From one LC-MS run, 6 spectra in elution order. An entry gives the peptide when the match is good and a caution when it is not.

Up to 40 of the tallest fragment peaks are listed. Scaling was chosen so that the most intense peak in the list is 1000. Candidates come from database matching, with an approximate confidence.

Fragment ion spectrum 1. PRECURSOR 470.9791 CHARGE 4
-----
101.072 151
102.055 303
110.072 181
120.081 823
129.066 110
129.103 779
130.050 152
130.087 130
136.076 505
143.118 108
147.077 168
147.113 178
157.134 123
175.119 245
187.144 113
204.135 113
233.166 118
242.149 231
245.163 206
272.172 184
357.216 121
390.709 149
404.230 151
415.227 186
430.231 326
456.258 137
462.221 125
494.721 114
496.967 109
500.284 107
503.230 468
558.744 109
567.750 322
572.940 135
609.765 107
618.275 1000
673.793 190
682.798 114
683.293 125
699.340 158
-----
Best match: FKQLETEQREEQC[Carbamidomethyl]R
Assignment confidence: 90%
Fragment annotation: y1 = 175.119, y7(2+) = 503.230, y8(2+) = 567.750, y9(2+) = 618.275, y10(2+) = 682.798, b3 = 404.230, y7-NH3(2+) = 494.721, y8-H2O(2+) = 558.744, y9-NH3(2+) = 609.765, y10-H2O(2+) = 673.793, b4-NH3 = 500.284, int. QL = 242.149, Q immonium = 101.072, E immonium = 102.055, F immonium = 120.081

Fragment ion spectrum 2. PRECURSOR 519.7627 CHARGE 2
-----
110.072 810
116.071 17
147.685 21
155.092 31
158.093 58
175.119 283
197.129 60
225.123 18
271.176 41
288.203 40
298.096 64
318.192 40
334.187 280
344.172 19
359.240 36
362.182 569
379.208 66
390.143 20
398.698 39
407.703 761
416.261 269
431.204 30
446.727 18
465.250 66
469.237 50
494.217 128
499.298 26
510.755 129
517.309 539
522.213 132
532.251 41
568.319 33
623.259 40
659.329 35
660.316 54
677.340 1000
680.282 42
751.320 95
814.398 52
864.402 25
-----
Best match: [Gln->pyro-Glu]-QLHC[Carbamidomethyl]TGALR
Assignment confidence: 99%
Fragment annotation: y1 = 175.119, y2 = 288.203, y3 = 359.240, y4 = 416.261, y5 = 517.309, y6 = 677.340, y7 = 814.398, y7(2+) = 407.703, b2 = 225.123, b3 = 362.182, b4 = 522.213, b5 = 623.259, b6 = 680.282, b7 = 751.320, b8 = 864.402, y1-NH3 = 158.093, y2-NH3 = 271.176, y5-H2O = 499.298, y6-H2O = 659.329, y6-NH3 = 660.316, y7-H2O(2+) = 398.698, b3-H2O = 344.172, a2 = 197.129, a3 = 334.187, a4 = 494.217, p-H2O(2+) = 510.755, int. HC[Carbamidomethyl] = 298.096, int. C[Carbamidomethyl]TGA = 390.143, H immonium = 110.072

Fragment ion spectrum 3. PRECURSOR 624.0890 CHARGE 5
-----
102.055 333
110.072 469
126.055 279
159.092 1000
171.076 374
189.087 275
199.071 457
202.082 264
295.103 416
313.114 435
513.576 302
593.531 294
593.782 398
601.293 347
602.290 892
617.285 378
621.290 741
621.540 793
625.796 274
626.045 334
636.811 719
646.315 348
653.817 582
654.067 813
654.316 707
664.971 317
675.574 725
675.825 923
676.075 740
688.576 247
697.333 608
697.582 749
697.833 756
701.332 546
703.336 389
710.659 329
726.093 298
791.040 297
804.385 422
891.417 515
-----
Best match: ESNSSLQLQHHDTTHEAATYGSMRPYR
Assignment confidence: 90%
Fragment annotation: y10(2+) = 601.293, y11(2+) = 636.811, y12(2+) = 701.332, y13(3+) = 513.576, y17(3+) = 664.971, y18(3+) = 710.659, y20(3+) = 791.040, b2-H2O = 199.071, b3-H2O = 313.114, a1 = 102.055, a2 = 189.087, H immonium = 110.072

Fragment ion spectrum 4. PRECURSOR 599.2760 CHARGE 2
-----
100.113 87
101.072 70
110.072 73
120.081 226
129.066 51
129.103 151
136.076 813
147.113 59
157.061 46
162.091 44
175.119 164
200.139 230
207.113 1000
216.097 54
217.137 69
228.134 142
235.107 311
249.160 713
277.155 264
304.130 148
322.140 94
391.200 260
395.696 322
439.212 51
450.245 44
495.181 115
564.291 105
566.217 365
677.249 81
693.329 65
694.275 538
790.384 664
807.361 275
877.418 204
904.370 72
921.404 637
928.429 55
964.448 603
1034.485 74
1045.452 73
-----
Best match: YLNIQAC[Carbamidomethyl]C[Carbamidomethyl]R
Assignment confidence: 90%
Fragment annotation: y1 = 175.119, y3 = 495.181, y4 = 566.217, y5 = 694.275, y6 = 807.361, y7 = 921.404, y8 = 1034.485, b2 = 277.155, b3 = 391.200, y5-NH3 = 677.249, y7-NH3 = 904.370, a2 = 249.160, int. LN-CO = 200.139, int. LN = 228.134, Q immonium = 101.072, Y immonium = 136.076

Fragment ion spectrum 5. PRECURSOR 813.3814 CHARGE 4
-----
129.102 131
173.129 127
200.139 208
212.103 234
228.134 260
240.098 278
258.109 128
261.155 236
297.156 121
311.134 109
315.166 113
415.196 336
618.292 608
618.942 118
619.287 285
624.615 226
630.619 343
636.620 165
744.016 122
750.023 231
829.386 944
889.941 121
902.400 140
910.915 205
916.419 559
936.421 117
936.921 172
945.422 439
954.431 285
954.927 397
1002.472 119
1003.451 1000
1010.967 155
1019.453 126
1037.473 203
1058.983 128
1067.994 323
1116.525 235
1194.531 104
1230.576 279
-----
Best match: EQAQIHNTDGPKN[Deamidated]GNTNSLNLSSPNPMENK
Assignment confidence: 65%
Close rivals: EQAQIHNTDGPKNGN[Deamidated]TNSLNLSSPNPMENK 15%; EQAQIHNTDGPKNGNTN[Deamidated]SLNLSSPNPMENK 10%
Localization is not certain.
Fragment annotation for the first candidate: y2 = 261.155, y5 = 618.292, y7 = 829.386, y7(2+) = 415.196, y8 = 916.419, y9 = 1003.451, y10 = 1116.525, y11 = 1230.576, b2 = 258.109, b9 = 1037.473, b17(2+) = 910.915, b18(2+) = 954.431, b18(3+) = 636.620, b19(2+) = 1010.967, b20(2+) = 1067.994, b21(3+) = 750.023, y1-H2O = 129.102, b2-H2O = 240.098, b3-H2O = 311.134, b9-H2O = 1019.453, b17-NH3(2+) = 902.400, b18-H2O(2+) = 945.422, b20-H2O(2+) = 1058.983, int. LN-CO = 200.139, int. PN = 212.103, int. LN = 228.134, int. NSL-H2O = 297.156, int. NSL = 315.166, b18(2+) isotope = 954.927

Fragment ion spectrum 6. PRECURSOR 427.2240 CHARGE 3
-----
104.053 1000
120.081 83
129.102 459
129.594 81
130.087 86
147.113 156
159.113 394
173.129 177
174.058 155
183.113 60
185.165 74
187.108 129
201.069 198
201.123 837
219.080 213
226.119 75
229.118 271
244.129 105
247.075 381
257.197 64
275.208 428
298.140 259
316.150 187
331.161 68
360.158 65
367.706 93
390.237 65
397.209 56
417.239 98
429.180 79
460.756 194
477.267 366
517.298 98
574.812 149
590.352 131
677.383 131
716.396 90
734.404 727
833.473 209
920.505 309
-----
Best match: MDLSVGSLSDKK
Assignment confidence: 99%
Fragment annotation: y1 = 147.113, y2 = 275.208, y3 = 390.237, y4 = 477.267, y5 = 590.352, y6 = 677.383, y7 = 734.404, y7(2+) = 367.706, y8 = 833.473, y8(2+) = 417.239, y9 = 920.505, y9(2+) = 460.756, y10(2+) = 517.298, y11(2+) = 574.812, b2 = 247.075, b3 = 360.158, y1-H2O = 129.102, y1-NH3 = 130.087, y2-H2O = 257.197, y2-NH3(2+) = 129.594, y3-NH3(2+) = 187.108, y7-H2O = 716.396, b4-H2O = 429.180, a2 = 219.080, int. LS-CO = 173.129, int. LS-H2O = 183.113, int. LS = 201.123, int. DL = 229.118, int. DK = 244.129, int. DLS-H2O = 298.140, int. DLS = 316.150, int. SDK = 331.161, M immonium = 104.053

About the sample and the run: Species sampled: Homo sapiens. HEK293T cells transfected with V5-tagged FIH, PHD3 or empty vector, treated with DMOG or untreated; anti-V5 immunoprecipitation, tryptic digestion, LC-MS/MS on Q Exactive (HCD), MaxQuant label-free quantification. Sample details: strain: HEK293T; medium: DMEM with 10% fetal calf serum and 2 mM glutamine; method: Q Exactive, HCD, label-free. Enzymatic digestion was performed using trypsin. MS/MS fragmentation: HCD.